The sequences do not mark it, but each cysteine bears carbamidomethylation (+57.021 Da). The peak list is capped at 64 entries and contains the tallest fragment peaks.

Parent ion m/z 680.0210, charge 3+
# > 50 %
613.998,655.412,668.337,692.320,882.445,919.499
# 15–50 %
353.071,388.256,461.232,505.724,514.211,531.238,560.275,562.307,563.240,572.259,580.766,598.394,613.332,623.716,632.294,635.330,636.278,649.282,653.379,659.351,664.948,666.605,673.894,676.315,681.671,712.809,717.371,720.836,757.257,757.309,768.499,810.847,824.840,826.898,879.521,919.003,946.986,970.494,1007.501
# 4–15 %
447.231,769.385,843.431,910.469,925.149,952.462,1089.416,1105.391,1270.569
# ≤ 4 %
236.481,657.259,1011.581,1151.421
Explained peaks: 388.256 y3 +IQK, 598.394 y5 +PI, 655.412 y6 +G, 768.499 y7 +L, 1011.581 y9 +DQ, 635.330 y11++ +EE, 919.003 y17++, 769.385 b8, 1270.569 b12, 692.320 b13++ +L, 720.836 b14++ +G, 882.445 b17++ +PII, 879.521 y8-NH3, 562.307 y10-NH3++, 910.469 y17-NH3++, 505.724 b10-NH3++, 563.240 b11-NH3++, 919.499 y17++ 13C
Peptide: SNPSKPSAEEDQLGPIIQK
Estimated probability: 90%
Also possible: none in contention
Modified residues: none; Mass error: +1.6 ppm; Matched intensity: 38%; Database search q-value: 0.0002; Source protein: YTH domain-containing family protein (LOC104224524, A0A1U7W385); Position in protein: 309-327; Observed mass: 2037.041 Da; Order taken from the database: S1-N2, P3-A8, D11-Q12, P15-I16, Q18-K19

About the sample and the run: The biological source of the sample is Nicotiana benthamiana. Recorded for this sample: material: leaf; treatment: TurboID-EYFP-p14 (bait); extract: streptavidin enrichment of biotinylated proteins; dose: 200 µM biotin; time: 40 h post-infiltration plus 6 h biotin; method: timsTOF Pro 2, DDA. Peptides were produced with trypsin as the protease.